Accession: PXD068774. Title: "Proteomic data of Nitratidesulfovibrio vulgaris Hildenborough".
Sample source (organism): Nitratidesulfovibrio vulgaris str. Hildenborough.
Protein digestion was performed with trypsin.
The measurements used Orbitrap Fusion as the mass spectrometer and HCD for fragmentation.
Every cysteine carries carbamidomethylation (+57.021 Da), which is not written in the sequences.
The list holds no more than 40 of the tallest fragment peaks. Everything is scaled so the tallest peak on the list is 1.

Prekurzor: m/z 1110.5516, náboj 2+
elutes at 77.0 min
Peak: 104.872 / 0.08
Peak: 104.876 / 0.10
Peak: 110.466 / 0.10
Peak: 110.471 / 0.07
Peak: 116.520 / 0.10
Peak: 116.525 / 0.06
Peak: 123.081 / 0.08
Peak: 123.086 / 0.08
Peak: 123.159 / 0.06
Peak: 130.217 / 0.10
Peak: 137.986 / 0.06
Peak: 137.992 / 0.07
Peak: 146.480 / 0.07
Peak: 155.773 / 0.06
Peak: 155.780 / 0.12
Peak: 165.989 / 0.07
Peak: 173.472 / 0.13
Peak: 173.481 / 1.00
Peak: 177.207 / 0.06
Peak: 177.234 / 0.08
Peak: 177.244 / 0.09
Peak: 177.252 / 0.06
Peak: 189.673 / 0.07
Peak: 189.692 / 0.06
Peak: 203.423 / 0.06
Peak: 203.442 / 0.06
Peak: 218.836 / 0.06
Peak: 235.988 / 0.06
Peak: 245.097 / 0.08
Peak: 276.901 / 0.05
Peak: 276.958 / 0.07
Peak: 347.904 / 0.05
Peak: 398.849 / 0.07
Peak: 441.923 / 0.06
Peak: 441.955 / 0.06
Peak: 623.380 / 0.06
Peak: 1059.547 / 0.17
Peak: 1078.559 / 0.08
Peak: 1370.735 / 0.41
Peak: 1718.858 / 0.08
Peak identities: 1059.547: y10; 1370.735: y13; 1718.858: y16; 245.097: b2; 1078.559: precursor-CH4SO 2+
Leading candidate: M[Oxidation]PSAVGYQPTLGTDLGALQER - possible, 60%; alternatively another sequence or form - possible, 40%
Precursor neutral mass: 2219.089 Da